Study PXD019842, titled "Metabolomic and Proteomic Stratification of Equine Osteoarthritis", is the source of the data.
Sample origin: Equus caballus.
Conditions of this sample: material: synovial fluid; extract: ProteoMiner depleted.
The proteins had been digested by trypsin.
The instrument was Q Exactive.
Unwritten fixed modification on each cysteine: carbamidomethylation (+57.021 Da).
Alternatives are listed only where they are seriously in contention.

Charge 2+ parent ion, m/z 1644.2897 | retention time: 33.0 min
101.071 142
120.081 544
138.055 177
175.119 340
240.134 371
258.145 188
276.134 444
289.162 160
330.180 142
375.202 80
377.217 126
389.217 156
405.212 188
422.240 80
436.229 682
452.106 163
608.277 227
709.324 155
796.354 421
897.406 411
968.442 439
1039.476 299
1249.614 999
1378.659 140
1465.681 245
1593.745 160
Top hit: GSLFQVASLQDCFLQQSEPLAATSTGDFNR
Match probability: 0.99
Mods: only the fixed ones | Calculated mass: 3286.5565 Da | Error: +2.6 ppm | Bond coverage: 15 of 29 | Protein match: Thrombospondin-4 (THBS4, F7E0P3) | Location: 192-221
Peaks accounted for: 101.071 -> immonium Q, 120.081 -> immonium F, 175.119 -> y(1), 240.134 -> b(3)-H2O, 258.145 -> b(3), 276.134 -> FQ internal, 289.162 -> y(2), 375.202 -> FQV internal, 377.217 -> a(4), 389.217 -> LFQ internal, 405.212 -> b(4), 436.229 -> y(3), 608.277 -> y(5), 709.324 -> y(6), 796.354 -> y(7), 897.406 -> y(8), 968.442 -> y(9), 1039.476 -> y(10), 1249.614 -> y(12), 1378.659 -> y(13), 1465.681 -> y(14), 1593.745 -> y(15)